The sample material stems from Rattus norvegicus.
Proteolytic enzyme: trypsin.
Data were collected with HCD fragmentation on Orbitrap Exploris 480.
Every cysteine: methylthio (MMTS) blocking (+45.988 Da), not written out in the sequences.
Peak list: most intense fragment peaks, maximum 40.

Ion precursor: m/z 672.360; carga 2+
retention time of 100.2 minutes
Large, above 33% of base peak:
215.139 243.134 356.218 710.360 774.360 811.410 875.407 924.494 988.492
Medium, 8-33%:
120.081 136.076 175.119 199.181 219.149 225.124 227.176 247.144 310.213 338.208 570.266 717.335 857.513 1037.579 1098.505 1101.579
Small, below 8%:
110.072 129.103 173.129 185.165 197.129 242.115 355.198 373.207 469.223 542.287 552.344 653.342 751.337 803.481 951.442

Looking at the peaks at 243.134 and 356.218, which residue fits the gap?
Taking the difference yields 113.084, in agreement with leucine or isoleucine (L/I), residue mass 113.084.

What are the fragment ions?
120.081 imm(F)
175.119 y1
199.181 int(LI-CO)
215.139 a2
225.124 b2-H2O
227.176 int(LI)
243.134 b2
338.208 b3-H2O
356.218 b3
469.223 y3
542.287 y9-H2O++
552.344 b5-H2O
570.266 y4
653.342 y5-CH4SO
710.360 y6-CH4SO
717.335 y5
774.360 y6
811.410 y7-CH4SO
875.407 y7
924.494 y8-CH4SO
988.492 y8
1037.579 y9-CH4SO
1101.579 y9

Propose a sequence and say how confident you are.
ELILTGFTFM[+15.9949]R (0.99)

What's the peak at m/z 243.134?
Ion b2 is the peak at m/z 243.134: the first 2 residues (EL), charge 1+.